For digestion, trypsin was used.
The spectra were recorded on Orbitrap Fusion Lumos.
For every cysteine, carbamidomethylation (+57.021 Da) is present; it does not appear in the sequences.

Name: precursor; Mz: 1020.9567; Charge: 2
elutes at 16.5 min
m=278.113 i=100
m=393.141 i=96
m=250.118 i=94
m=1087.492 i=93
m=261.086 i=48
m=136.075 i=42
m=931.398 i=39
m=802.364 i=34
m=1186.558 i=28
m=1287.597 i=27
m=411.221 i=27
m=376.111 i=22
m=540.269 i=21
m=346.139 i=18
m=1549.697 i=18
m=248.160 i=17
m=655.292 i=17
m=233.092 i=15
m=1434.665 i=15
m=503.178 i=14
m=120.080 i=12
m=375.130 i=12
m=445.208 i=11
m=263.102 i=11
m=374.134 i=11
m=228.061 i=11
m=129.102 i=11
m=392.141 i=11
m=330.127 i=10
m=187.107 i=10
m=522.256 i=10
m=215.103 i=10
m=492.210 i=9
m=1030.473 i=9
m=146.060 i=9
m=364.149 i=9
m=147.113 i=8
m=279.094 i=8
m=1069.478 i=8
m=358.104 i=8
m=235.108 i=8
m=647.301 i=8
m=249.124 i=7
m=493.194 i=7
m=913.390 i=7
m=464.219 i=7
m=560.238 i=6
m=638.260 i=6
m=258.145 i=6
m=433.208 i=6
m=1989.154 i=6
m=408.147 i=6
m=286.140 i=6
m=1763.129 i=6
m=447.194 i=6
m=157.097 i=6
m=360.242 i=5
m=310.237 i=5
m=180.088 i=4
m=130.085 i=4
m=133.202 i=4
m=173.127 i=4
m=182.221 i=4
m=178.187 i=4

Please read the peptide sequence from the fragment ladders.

At charge 2+, a precursor m/z of 1020.9567 gives a neutral mass of 2039.899 Da.

The y-ion series, read from the C-terminus, with a start of 19.018 (water plus a proton):
y1 147.113: +128.095 = K
y2 248.160: +101.047 = T
y3 411.221: +163.061 = Y
y4 540.269: +129.048 = E
y5 655.292: +115.023 = D
y6 802.364: +147.072 = F
y7 931.398: +129.034 = E
y8 1030.473: +99.075 = V
y9 1087.492: +57.019 = G
y10 1186.558: +99.066 = V
y11 1287.597: +101.039 = T
y12 1434.665: +147.068 = F
y13 1549.697: +115.032 = D
Gap from the last y ion to MH+: 491.21 = a stretch that the mass alone does not identify

Beginning at a proton (1.007), read the b ions from the N-terminus:
b2 278.113: +277.106 = a gap (could be N + Y, in either order)
b3 393.141: +115.028 = D
b4 492.210: +99.069 = V

These steps get as far as [gap 277.106]DVDFTVGVEFDEYTK, leaving the gaps open.

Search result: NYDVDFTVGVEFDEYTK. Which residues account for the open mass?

NY accounts for the 277.106 gap (calc. 277.106).
The whole peptide comes to 2039.900 Da, against 2039.899 measured.

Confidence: 99%
Interpreted peaks: 147.11 is y_1, 248.16 is y_2, 411.22 is y_3, 540.27 is y_4, 655.29 is y_5, 802.36 is y_6, 931.40 is y_7, 1030.47 is y_8, 1087.49 is y_9, 1186.56 is y_10, 1287.60 is y_11, 1434.67 is y_12, 1549.70 is y_13, 278.11 is b_2, 393.14 is b_3, 492.21 is b_4, 129.10 is y_1-H2O, 130.09 is y_1-NH3, 522.26 is y_4-H2O, 638.26 is y_5-NH3, 913.39 is y_7-H2O, 1069.48 is y_9-H2O, 261.09 is b_2-NH3, 375.13 is b_3-H2O, 376.11 is b_3-NH3, 250.12 is a_2, 157.10 is int. VG, 187.11 is int. DV-CO, 215.10 is int. DV, 235.11 is int. DF-CO, 249.12 is int. FT, 258.15 is int. TVG, 263.10 is int. DF, 286.14 is int. GVE, 330.13 is int. DVD, 346.14 is int. DFT-H2O, 364.15 is int. DFT, 433.21 is int. GVEF, 493.19 is int. YDVD, 120.08 is F immonium, 136.08 is Y immonium